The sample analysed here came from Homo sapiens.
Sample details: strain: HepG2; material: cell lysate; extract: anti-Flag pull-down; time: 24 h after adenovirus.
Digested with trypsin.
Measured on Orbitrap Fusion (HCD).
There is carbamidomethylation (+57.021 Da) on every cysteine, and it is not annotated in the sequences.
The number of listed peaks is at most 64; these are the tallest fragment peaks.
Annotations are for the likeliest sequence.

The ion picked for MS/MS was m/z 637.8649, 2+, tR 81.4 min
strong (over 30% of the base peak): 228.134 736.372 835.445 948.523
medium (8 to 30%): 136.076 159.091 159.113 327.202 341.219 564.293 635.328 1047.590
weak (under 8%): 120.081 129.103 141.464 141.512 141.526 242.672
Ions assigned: 564.293 is y5+, 635.328 is y6+, 736.372 is y7+, 835.445 is y8+, 948.523 is y9+, 1047.590 is y10+, 228.134 is b3+, 327.202 is b4+, 120.081 is imm F
Likeliest peptide: AGVVLVTAAGNFR (very high, 99%)
Calculated monoisotopic mass: 1273.7143 Da; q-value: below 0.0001; From protein: Proprotein convertase subtilisin/kexin type 9 (PCSK9, Q8NBP7); Taxon: Homo sapiens; Observed mass: 1273.715 Da; Residues the ladder does not order: A1-V3, A9-R13